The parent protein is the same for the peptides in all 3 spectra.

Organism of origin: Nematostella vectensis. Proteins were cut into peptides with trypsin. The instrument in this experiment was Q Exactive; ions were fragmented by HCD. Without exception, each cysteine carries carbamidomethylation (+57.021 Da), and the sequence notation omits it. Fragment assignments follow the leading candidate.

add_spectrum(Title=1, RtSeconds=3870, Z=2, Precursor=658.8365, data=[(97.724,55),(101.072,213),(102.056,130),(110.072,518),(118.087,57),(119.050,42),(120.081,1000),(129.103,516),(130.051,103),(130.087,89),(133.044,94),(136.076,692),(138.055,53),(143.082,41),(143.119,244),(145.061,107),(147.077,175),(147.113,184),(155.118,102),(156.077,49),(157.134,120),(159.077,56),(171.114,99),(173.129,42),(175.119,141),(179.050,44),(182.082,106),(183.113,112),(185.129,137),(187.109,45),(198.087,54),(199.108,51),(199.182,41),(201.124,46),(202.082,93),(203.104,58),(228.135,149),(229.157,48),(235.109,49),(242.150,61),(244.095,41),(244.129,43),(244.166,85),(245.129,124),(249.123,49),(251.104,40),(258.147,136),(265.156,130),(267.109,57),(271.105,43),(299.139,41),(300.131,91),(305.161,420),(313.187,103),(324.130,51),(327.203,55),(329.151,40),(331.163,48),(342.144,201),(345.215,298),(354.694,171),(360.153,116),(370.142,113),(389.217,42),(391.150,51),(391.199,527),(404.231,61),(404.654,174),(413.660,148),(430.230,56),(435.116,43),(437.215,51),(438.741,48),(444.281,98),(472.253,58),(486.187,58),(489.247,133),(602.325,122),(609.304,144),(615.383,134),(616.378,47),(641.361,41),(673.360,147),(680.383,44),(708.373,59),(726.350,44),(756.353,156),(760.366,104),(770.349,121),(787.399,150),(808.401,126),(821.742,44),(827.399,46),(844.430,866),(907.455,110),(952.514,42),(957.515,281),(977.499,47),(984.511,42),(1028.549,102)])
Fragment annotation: [(175.119, "y1"), (489.247, "y4"), (602.325, "y5"), (673.360, "y6"), (787.399, "y7"), (844.430, "y8"), (957.515, "y9"), (1028.549, "y10"), (145.061, "b2"), (202.082, "b3"), (360.153, "b5"), (827.399, "y8-NH3"), (271.105, "b4-H2O"), (342.144, "b5-H2O"), (102.056, "imm. E")]
Leading candidate: SGGSALGNALENAR, 0.99

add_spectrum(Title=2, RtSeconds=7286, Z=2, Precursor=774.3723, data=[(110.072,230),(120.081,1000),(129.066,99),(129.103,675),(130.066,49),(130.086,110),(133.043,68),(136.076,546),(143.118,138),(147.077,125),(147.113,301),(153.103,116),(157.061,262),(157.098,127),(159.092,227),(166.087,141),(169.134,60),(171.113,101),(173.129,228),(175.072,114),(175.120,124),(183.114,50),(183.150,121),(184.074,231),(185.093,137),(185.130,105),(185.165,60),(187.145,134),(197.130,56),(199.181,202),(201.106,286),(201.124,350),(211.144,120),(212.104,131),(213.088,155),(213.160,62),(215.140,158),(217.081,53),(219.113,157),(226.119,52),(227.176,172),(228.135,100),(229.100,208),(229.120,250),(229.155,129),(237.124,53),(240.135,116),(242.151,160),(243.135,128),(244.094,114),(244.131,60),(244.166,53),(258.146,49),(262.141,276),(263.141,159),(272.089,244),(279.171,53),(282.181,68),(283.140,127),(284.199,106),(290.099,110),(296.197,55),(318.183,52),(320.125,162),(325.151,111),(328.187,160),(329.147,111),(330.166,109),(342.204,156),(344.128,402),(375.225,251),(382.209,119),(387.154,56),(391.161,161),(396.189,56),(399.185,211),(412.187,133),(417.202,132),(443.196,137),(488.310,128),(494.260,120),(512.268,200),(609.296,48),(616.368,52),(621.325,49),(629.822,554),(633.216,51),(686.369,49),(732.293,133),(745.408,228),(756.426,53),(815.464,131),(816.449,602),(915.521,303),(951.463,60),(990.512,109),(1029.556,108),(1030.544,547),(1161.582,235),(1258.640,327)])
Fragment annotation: [(147.113, "y1"), (262.141, "y2"), (375.225, "y3"), (488.310, "y4"), (616.368, "y5"), (745.408, "y6"), (816.449, "y7"), (915.521, "y8"), (1030.544, "y9"), (1161.582, "y10"), (1258.640, "y11"), (629.822, "y11^2"), (175.072, "b2"), (290.099, "b3"), (387.154, "b4"), (633.216, "b6"), (732.293, "b7"), (129.103, "y1-H2O"), (130.086, "y1-NH3"), (244.131, "y2-H2O"), (157.061, "b2-H2O"), (272.089, "b3-H2O"), (147.077, "a2"), (329.147, "int. AEQ"), (342.204, "int. ILD"), (344.128, "int. DPM"), (443.196, "int. PMDV")]
Leading candidate: SSDPMDVAEQILDK, 0.99

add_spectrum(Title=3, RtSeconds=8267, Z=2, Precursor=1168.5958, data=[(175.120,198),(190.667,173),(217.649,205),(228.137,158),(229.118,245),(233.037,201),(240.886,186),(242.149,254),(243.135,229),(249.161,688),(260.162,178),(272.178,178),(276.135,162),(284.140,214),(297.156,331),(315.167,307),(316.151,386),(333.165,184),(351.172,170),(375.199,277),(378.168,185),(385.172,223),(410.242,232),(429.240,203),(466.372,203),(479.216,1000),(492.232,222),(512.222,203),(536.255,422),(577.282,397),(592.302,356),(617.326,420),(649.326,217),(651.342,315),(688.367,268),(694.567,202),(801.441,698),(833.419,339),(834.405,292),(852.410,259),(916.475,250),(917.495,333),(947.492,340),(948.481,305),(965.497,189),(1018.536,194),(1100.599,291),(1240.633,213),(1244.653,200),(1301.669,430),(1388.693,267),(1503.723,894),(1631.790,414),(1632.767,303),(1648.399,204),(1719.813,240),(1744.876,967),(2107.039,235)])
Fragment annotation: [(175.120, "y1"), (375.199, "y3"), (617.326, "y5"), (688.367, "y6"), (801.441, "y7"), (916.475, "y8"), (1100.599, "y10"), (1244.653, "y12"), (1301.669, "y13"), (651.342, "y13^2"), (1388.693, "y14"), (1503.723, "y15"), (1631.790, "y16"), (1744.876, "y17"), (479.216, "b4"), (592.302, "b5"), (948.481, "b8"), (249.161, "a2"), (229.118, "int. DI"), (242.149, "int. LQ"), (243.135, "int. LE"), (316.151, "int. ISD")]
Leading candidate: YISDILQDSGGSALDLALEEAR, 0.99

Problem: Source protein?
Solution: VWFA domain-containing protein (NEMVEDRAFT_v1g207953, A7S7E3).